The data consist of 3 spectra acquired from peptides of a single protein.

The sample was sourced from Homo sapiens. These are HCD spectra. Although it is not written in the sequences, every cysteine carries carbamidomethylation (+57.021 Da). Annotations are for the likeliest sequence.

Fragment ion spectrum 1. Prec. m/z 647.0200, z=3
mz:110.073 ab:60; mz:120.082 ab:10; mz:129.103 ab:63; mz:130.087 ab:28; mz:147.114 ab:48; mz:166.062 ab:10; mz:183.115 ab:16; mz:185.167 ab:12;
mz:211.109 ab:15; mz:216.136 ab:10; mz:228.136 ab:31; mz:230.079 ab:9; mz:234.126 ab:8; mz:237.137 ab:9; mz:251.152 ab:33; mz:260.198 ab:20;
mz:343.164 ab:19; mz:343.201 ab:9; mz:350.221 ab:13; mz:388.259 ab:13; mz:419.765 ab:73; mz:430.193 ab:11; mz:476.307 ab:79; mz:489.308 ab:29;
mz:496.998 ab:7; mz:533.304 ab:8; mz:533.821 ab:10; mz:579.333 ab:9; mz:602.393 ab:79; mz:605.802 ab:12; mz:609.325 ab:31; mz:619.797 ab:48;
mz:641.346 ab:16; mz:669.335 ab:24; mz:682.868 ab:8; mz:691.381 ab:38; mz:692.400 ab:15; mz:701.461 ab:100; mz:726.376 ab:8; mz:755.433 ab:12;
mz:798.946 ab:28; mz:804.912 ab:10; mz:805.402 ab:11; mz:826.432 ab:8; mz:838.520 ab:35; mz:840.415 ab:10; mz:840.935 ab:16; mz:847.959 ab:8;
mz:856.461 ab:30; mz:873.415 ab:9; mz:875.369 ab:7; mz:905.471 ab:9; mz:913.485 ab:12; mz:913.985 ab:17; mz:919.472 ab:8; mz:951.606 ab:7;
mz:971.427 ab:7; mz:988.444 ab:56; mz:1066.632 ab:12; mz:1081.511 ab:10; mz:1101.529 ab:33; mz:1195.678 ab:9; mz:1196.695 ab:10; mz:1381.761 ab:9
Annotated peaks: 110.073 is imm. H; 129.103 is y1-H2O+; 130.087 is y1-NH3+; 147.114 is y1+; 211.109 is b2-NH3+; 216.136 is int(SK); 228.136 is b2+; 230.079 is int(ND); 237.137 is int(HV); 251.152 is int(IH); 260.198 is y2+; 343.164 is b3+; 343.201 is int(ITGA); 350.221 is int(IHV); 388.259 is y4+; 419.765 is y8++; 430.193 is b4+; 476.307 is y9++; 489.308 is y5+; 533.821 is y10++; 602.393 is y6+; 609.325 is y16+++; 619.797 is b10++; 641.346 is prec-NH3+++; 669.335 is b11++; 682.868 is y12-NH3++; 691.381 is y12++; 701.461 is y7+; 755.433 is y13++; 798.946 is y14++; 804.912 is b14++; 838.520 is y8+; 856.461 is y15++; 873.415 is b7+; 913.485 is y16++; 913.985 is y16++ isotope; 951.606 is y9+; 971.427 is b8-NH3+; 988.444 is b8+; 1066.632 is y10+; 1101.529 is b9+; 1195.678 is y11+; 1381.761 is y12+
Plausible peptides:
1. LNDSKWEDIHVITGALK [99%]

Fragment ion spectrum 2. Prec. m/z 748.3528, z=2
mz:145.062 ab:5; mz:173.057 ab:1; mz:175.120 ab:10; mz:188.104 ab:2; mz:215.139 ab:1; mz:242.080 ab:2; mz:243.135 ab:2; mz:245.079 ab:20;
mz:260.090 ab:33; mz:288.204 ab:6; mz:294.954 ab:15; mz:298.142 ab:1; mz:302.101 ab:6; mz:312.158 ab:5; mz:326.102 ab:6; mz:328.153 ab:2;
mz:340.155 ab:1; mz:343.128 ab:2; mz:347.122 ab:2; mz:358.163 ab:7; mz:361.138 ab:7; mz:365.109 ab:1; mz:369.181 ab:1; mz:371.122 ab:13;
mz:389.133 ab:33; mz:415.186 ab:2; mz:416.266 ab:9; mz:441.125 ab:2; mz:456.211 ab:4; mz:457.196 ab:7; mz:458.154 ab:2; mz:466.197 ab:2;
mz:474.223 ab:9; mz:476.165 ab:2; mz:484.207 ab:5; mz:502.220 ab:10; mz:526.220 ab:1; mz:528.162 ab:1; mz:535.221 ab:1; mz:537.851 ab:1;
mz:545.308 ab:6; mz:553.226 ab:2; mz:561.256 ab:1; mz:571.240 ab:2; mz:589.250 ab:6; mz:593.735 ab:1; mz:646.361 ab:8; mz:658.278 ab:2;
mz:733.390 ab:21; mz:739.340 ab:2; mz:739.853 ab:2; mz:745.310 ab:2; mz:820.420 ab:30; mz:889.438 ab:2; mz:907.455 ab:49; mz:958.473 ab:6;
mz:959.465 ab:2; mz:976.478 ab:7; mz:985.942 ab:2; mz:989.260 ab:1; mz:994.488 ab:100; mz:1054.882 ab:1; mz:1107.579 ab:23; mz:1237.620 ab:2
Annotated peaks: 145.062 is b2+; 173.057 is int(GD); 175.120 is y1+; 215.139 is int(EL-CO); 242.080 is b3-H2O+; 243.135 is int(EL); 245.079 is int(DE); 260.090 is b3+; 288.204 is y2+; 302.101 is int(GDE); 340.155 is int(DEL-H2O); 358.163 is int(DEL); 361.138 is a4+; 371.122 is b4-H2O+; 389.133 is b4+; 415.186 is int(GDEL); 416.266 is y3+; 474.223 is a5+; 484.207 is b5-H2O+; 502.220 is b5+; 545.308 is y4+; 561.256 is a6+; 571.240 is b6-H2O+; 589.250 is b6+; 646.361 is y5+; 658.278 is b7-H2O+; 733.390 is y6+; 739.340 is prec-H2O++; 745.310 is b8-H2O+; 820.420 is y7+; 889.438 is y8-H2O+; 907.455 is y8+; 976.478 is y9-H2O+; 994.488 is y9+; 1107.579 is y10+
Plausible peptides:
1. SGDELSSSSTEQIR [99%]

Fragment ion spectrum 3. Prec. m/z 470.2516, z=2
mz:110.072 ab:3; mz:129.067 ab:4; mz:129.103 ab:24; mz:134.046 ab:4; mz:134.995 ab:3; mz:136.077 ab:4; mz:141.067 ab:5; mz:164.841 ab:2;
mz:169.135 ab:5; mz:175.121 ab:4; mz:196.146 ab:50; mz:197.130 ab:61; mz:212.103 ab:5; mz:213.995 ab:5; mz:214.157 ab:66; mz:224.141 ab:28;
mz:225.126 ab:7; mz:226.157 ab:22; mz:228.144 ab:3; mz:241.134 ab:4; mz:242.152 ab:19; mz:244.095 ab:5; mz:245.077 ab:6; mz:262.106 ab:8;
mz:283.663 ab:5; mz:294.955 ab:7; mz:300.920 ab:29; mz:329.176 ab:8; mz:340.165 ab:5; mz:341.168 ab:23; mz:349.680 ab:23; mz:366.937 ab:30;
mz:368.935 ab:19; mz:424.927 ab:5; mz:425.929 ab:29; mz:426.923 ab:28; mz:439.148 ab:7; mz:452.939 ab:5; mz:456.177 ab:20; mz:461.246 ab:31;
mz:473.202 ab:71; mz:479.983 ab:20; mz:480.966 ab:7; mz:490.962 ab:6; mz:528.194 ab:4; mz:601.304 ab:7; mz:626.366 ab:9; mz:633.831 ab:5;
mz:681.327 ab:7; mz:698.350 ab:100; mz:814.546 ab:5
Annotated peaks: 134.046 is y1+; 212.103 is int(PN); 214.157 is a2+; 224.141 is b2-H2O+; 225.126 is b2-NH3+; 226.157 is int(PK); 242.152 is b2+; 244.095 is y2-H2O+; 245.077 is y2-NH3+; 262.106 is y2+; 340.165 is int(PNQ); 341.168 is y6-NH3++; 349.680 is y6++; 456.177 is y4-NH3+; 461.246 is prec-H2O++; 473.202 is y4+; 601.304 is y5+; 681.327 is y6-NH3+; 698.350 is y6+
Plausible peptides:
1. QLPKPNQD [99%]

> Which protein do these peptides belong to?
Rho GTPase-activating protein 12 (ARHGAP12, Q8IWW6).

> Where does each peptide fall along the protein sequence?
SGDELSSSSTEQIR (215-228), LNDSKWEDIHVITGALK (715-731), QLPKPNQD (771-778).

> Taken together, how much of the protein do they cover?
They cover 39 of 846 residues (5%).